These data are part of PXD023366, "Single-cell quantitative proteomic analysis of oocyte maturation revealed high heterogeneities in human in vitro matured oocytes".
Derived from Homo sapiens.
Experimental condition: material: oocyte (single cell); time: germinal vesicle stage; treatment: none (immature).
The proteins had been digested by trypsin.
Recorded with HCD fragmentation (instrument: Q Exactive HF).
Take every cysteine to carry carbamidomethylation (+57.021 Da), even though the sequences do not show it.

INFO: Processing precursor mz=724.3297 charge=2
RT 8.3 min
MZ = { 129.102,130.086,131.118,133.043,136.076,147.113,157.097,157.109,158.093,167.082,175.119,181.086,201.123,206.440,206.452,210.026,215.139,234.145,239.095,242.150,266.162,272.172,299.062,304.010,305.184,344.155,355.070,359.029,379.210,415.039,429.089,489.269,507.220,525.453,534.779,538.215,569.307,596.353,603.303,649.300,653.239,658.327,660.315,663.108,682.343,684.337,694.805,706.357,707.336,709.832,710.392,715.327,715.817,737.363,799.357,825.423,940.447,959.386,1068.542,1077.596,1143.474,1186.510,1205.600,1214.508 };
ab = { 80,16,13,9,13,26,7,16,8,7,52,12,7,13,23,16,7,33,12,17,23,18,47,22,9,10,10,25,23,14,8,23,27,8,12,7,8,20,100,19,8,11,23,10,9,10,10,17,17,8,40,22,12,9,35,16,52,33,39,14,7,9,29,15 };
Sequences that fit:
* RPISDDDCPSASK, probability 99%
PTMs: only the fixed ones; Precursor mass error: +2.7 ppm; Share of listed intensity explained: 29%; Backbone bonds with an ion: 7 of 12; Observed mass: 1446.645 Da; Order not shown by the fragments: R1-D5, P9-S10
Identified fragments: 129.102 y1-H2O+ | 130.086 y1-NH3+ | 133.043 imm. C(cam) | 147.113 y1+ | 234.145 y2+ | 305.184 y3+ | 489.269 y5+ | 569.307 b5+ | 649.300 y6+ | 684.337 b6+ | 715.327 precursor-H2O++ | 715.817 precursor-NH3++ | 799.357 b7+ | 959.386 b8+ | 1143.474 b10+ | 1186.510 a11+ | 1214.508 b11+